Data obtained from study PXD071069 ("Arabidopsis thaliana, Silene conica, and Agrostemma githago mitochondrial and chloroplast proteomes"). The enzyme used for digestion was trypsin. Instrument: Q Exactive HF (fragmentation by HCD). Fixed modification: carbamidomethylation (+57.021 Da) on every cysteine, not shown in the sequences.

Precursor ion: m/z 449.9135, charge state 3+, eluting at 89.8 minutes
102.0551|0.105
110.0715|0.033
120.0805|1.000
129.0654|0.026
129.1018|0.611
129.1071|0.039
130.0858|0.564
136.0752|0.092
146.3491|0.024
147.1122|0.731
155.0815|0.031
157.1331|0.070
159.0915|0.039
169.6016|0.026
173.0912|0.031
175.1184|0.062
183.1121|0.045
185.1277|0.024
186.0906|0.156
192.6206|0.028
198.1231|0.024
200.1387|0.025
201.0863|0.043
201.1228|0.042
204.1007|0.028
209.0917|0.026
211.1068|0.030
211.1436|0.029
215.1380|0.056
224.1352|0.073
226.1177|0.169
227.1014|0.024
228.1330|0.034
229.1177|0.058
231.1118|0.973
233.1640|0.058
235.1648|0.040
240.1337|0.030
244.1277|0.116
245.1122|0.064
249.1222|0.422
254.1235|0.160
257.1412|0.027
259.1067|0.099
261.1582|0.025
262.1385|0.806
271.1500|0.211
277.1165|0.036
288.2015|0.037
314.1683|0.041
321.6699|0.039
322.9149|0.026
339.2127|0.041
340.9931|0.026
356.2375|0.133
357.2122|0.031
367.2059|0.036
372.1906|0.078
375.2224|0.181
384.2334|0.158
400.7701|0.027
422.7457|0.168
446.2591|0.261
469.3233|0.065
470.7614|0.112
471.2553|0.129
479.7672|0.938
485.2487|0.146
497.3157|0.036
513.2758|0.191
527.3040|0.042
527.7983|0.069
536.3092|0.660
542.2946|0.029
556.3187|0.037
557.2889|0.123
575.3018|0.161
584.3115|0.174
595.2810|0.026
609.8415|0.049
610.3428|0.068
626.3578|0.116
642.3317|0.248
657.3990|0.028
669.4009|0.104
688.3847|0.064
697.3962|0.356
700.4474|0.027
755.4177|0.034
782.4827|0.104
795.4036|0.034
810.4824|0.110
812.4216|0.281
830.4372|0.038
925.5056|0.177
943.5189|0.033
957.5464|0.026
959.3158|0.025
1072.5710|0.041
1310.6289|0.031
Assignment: EFLNRIEALDK [0.99]
Modified residues: none; Calculated monoisotopic mass: 1346.7194 Da; Precursor mass error: -0.6 ppm; Bond coverage: 10 of 10; Source protein: Protein TIC 214 (TIC214, P56785); Measured neutral mass: 1346.719 Da; Order taken from the database: none
Fragment annotation:
ion	m/z
imm(F)	120.0805
y8++	479.7672
y2+	262.1385
y1+	147.1122
y9++	536.3092
y1-H2O+	129.1018
y1-NH3+	130.0858
a2+	249.1222
y4+	446.2591
b5-H2O+	642.3317
int(NR)	271.1500
int(NRIE)	513.2758
y3+	375.2224
y7++	422.7457
y5+	575.3018
int(LNR)	384.2334
y8-NH3++	471.2553
y5-H2O+	557.2889
y2-H2O+	244.1277
y8-H2O++	470.7614
a1+	102.0551
b2-H2O+	259.1067
b3-H2O+	372.1906
int(AL-CO)	157.1331
y9-NH3++	527.7983
y10++ M+1	610.3428
y2-NH3+	245.1122
y6+	688.3847
int(FL-CO)	233.1640
int(LD)	229.1177
y10++	609.8415
int(EA)	201.0863
int(LD-CO)	201.1228
y9-H2O++	527.3040
int(IEA)	314.1683
b5-H2O++	321.6699
int(LNRI)	497.3157
b2+	277.1165
int(LN)	228.1330
b6-H2O+	755.4177
y3-H2O+	357.2122
int(EA-CO)	173.0912
int(FL)	261.1582
int(LN-CO)	200.1387
int(AL)	185.1277